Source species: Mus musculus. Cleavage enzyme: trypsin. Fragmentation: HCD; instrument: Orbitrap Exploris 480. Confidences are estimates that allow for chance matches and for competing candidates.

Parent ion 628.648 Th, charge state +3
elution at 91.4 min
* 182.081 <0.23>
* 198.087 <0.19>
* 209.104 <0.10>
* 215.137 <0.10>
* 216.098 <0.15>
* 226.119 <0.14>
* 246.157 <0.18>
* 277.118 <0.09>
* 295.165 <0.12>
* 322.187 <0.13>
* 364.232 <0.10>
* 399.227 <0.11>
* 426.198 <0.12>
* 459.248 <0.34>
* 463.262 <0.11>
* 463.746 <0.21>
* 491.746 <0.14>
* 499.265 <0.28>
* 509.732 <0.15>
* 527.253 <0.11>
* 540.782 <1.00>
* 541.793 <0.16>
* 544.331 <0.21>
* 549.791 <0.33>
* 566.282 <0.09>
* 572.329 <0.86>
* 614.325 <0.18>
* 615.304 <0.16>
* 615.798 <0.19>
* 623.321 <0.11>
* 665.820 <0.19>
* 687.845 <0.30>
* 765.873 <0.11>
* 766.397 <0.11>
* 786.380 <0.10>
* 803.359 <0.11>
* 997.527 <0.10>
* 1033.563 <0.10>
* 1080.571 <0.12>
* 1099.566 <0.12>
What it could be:
- HALHIPQEATFENTLY - 99%
Mods: none; Molecular formula: C86H126N22O26; Bonds covered: 12 of 15; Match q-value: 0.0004
Labelled peaks: y1 = 182.081 | internal-NT-H2O = 198.087 | b2 = 209.104 | internal-TL = 215.137 | internal-NT = 216.098 | internal-PQ = 226.119 | internal-FE = 277.118 | y2 = 295.165 | b3 = 322.187 | internal-LHI = 364.232 | b7^2 = 399.227 | internal-PQEA = 426.198 | b4 = 459.248 | b8^2 = 463.746 | b9^2 = 499.265 | b10-H2O^2 = 540.782 | b10^2 = 549.791 | b5 = 572.329 | b11-H2O^2 = 614.325 | b11^2 = 623.321 | b12^2 = 687.845 | y6 = 786.380 | b9 = 997.527 | b10-H2O = 1080.571